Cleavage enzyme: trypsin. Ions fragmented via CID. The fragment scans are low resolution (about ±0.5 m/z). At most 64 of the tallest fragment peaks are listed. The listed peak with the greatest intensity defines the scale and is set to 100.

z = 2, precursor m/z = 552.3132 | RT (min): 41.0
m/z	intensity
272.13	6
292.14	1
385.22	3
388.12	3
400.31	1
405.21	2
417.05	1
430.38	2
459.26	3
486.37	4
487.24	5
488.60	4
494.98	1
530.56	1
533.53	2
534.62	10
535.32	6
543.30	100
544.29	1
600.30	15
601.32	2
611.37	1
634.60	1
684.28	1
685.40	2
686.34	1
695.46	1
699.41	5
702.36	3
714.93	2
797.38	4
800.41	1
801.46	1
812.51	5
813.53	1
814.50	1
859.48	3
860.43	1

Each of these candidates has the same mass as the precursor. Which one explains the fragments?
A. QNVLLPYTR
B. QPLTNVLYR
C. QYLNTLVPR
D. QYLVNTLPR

QYLVNTLPR, listed as D.

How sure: 99%
Fragment ions: 272.13 = y2 | 385.22 = y3 | 388.12 = b3-NH3 | 487.24 = b4-NH3 | 543.30 = precursor-H2O++ | 600.30 = y5 | 699.41 = y6 | 702.36 = b6-NH3 | 812.51 = y7 | 813.53 = y7 M+1